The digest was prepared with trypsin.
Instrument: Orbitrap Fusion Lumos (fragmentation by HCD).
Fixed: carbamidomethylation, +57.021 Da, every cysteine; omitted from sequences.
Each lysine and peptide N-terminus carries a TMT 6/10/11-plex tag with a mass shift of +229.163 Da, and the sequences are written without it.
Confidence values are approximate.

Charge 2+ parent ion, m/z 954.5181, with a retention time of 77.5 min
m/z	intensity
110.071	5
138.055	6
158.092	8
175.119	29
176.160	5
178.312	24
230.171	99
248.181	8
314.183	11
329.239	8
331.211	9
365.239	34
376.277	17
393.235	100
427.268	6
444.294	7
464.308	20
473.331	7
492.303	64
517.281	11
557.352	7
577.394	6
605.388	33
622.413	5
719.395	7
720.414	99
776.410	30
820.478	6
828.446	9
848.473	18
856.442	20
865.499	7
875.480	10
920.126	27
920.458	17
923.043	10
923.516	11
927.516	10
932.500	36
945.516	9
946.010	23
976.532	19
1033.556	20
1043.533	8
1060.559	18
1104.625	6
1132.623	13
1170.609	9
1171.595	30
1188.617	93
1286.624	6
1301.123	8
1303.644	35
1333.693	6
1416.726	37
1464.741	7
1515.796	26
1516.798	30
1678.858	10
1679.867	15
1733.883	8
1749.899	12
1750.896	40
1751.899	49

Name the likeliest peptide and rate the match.
YVLDQQGVGGSMIGVR
Probability correct: 99%

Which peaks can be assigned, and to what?
y1-NH3 158.09
y1 175.12
tag ion 230.17
y3-NH3 314.18
y3 331.21
a1 365.24
b1 393.24
y4-NH3 427.27
y4 444.29
a2 464.31
b2 492.30
a3 577.39
b3 605.39
y7 719.40
b4 720.41
y8 776.41
a5 820.48
b5 848.47
y9 875.48
y10 932.50
prec-H2O++ 945.52
prec-NH3++ 946.01
b6 976.53
b7 1033.56
y11-NH3 1043.53
y11 1060.56
a8 1104.63
b8 1132.62
y12-H2O 1170.61
y12-NH3 1171.60
y12 1188.62
y13-NH3 1286.62
y13 1303.64
b11 1333.69
y14 1416.73
b12 1464.74
y15 1515.80
y15 iso1 1516.80

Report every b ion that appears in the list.
b1, b2, b3, b4, b5, b6, b7, b8, b11 and b12.

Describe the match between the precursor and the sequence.
Calculated m/z: 954.5142; error: +4.1 ppm.

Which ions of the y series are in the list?
y1, y3, y4, y7, y8, y9, y10, y11, y12, y13, y14 and y15.